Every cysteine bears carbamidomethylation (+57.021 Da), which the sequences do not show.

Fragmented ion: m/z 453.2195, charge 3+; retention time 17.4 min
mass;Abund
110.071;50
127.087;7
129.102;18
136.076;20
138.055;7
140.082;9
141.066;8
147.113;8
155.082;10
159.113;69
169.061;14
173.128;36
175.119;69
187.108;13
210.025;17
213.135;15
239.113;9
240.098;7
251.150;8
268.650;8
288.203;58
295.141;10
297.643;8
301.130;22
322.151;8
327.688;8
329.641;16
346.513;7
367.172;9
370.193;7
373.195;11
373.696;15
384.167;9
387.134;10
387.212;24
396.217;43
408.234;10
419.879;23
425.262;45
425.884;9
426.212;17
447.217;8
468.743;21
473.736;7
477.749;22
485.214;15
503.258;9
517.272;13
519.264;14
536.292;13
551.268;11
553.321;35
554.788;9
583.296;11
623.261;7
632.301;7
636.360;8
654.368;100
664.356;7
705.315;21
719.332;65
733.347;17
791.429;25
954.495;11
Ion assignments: y5 = 654.368 | y1 = 175.119 | y2 = 288.203 | H immonium = 110.071 | y3 = 425.262 | y6²⁺ = 396.217 | y4 = 553.321 | y6 = 791.429 | y6-H2O²⁺ = 387.212 | y7²⁺ = 477.749 | int YH = 301.130 | y7-H2O²⁺ = 468.743 | Y immonium = 136.076 | y3²⁺ = 213.135 | y8-CH4SO²⁺ = 519.264 | b2-NH3 = 169.061 | y4-NH3 = 536.292 | y7 = 954.495 | y8²⁺ = 551.268 | y3-NH3 = 408.234 | b4-NH3 = 387.134 | int HTQ = 367.172 | b3-H2O = 239.113 | int HL = 251.150 | y5-H2O = 636.360 | y5²⁺ = 327.688 | precursor-H2O³⁺ = 447.217 | y4-NH3²⁺ = 268.650 | b3-NH3 = 240.098
First choice: QGAM(+15.99)YHTQHLR
Posterior probability: 99%
Molecular formula: C57H88N20O17S | Theoretical neutral mass: 1356.6357 Da | Precursor error: +0.7 ppm | Explained intensity: 57% | Backbone bonds with an ion: 8 of 10 | Protein match: Tensin-1 (TNS1, Q9HBL0) | Species: Homo sapiens

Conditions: Taxon: Homo sapiens. Sample details: clinical group: histologically normal; time: adult; material: urinary bladder; extract: SDS-PAGE gel protein fractionation; method: gel fractionation, LTQ Orbitrap Elite; fraction: 08. The enzyme used for digestion was trypsin. Peptide fragmentation: HCD.